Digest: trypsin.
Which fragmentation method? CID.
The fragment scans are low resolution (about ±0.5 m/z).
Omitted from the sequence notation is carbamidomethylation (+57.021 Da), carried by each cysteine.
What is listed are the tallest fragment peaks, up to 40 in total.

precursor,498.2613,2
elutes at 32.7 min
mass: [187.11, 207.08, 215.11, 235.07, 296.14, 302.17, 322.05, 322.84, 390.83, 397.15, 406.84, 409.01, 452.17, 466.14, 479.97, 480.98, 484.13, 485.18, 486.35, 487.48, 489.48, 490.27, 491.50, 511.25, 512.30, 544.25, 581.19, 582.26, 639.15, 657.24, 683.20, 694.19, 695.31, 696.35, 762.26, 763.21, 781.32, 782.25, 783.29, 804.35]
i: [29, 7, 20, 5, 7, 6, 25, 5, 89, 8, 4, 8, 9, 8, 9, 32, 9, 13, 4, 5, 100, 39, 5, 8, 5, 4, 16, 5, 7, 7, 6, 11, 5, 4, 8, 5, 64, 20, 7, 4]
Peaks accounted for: 489.48 p-H2O^2, 781.32 y6, 187.11 a2, 215.11 b2, 782.25 y6 M+1, 581.19 y4, 694.19 y5, 452.17 y3, 397.15 b4-H2O, 302.17 b3, 582.26 y4 M+1, 695.31 y5 M+1, 804.35 b7-NH3, 544.25 b5
First choice: TLSIEYNR [almost certain]
PTMs: none; Elemental formula: C43H70N12O15; Calculated monoisotopic mass: 994.5084 Da; Mass error: -0.3 ppm; Intensity explained: 47%; Bonds covered: 4 of 7; Observed mass: 994.508 Da